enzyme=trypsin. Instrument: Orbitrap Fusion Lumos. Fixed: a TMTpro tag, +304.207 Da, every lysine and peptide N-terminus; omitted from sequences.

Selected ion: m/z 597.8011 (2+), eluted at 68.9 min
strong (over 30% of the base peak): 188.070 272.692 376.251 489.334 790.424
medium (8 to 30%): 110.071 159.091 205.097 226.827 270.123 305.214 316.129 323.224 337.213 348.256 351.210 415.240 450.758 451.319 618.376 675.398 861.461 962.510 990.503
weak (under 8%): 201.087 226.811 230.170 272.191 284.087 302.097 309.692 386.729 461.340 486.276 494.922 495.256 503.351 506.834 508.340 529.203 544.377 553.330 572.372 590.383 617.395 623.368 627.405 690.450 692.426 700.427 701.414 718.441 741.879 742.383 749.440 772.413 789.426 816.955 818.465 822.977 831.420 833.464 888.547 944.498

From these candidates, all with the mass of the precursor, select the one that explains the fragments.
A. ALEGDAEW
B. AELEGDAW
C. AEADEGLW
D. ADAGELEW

A; ALEGDAEW.

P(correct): 99%
Assignments:
- y1, 205.097
- b1, 376.251
- b2, 489.334
- b3, 618.376
- b4, 675.398
- b5, 790.424
- b6, 861.461
- b7, 990.503
- y2-18, 316.129
- b5-18, 772.413
- a1, 348.256
- a2, 461.340
- a3, 590.383
- a6, 833.464
- a7, 962.510
- internal AE, 201.087
- internal EGD-18, 284.087
- internal EGD, 302.097
- immonium W, 159.091
- cleaved tag, 305.214